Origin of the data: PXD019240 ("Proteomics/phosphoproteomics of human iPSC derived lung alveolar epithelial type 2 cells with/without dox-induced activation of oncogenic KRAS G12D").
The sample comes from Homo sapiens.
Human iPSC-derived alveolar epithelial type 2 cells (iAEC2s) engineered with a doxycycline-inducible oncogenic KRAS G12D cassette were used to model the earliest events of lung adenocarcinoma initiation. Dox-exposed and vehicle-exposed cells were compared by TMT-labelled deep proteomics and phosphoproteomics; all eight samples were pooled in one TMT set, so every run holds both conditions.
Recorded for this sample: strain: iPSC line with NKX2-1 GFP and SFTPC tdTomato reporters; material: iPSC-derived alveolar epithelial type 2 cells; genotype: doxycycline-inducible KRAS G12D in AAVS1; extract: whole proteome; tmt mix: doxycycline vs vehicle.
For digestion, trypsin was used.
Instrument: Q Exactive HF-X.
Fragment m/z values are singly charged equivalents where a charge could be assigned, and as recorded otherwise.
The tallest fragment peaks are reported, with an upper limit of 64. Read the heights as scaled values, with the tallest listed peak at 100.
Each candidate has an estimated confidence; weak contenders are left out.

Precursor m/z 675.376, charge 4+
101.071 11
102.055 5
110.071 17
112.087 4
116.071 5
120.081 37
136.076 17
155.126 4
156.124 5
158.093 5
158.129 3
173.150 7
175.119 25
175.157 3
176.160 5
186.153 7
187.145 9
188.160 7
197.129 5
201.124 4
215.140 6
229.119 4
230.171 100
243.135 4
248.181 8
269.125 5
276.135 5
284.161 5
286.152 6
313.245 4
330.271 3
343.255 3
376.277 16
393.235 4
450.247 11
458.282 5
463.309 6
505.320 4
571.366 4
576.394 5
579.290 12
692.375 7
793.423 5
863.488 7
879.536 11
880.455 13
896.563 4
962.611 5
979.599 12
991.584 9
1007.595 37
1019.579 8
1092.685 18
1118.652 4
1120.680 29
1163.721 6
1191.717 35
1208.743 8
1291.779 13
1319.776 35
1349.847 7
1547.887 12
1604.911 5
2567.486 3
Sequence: (tmt)-YEK(tmt)QLAQIDGTLSTIEFQR, almost certain, 99%
PTMs: a TMT 6/10/11-plex tag on the N-terminus and a TMT 6/10/11-plex tag on K3
Chemical formula: C115[13C]8H198N28[15N]2O37
Monoisotopic mass: 2697.4743 Da
Share of listed intensity explained: 73%
Backbone bonds with an ion: 14 of 18
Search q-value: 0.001
Source protein: Charged multivesicular body protein 4b (CHMP4B, Q9H444)
Protein's organism: Homo sapiens
Precursor neutral mass: 2697.475 Da
Explained peaks:
Q immonium	101.071
E immonium	102.055
R-NH3 immonium	112.087
F immonium	120.081
Y immonium	136.076
y1-NH3	158.093
y1	175.119
int(TL-CO)	187.145
int(TL-H2O)	197.129
int(LS)	201.124
int(TL)	215.140
int(ID)	229.119
whole tag	230.171
int(IE)	243.135
int(FQ)	276.135
y2-NH3	286.152
b1	393.235
y3	450.247
y4	579.290
y5	692.375
y6	793.423
b3	879.536
y7	880.455
a4	979.599
b4	1007.595
a5	1092.685
b5	1120.680
a6	1163.721
b6	1191.717
a7	1291.779
b7	1319.776
b9	1547.887
b10	1604.911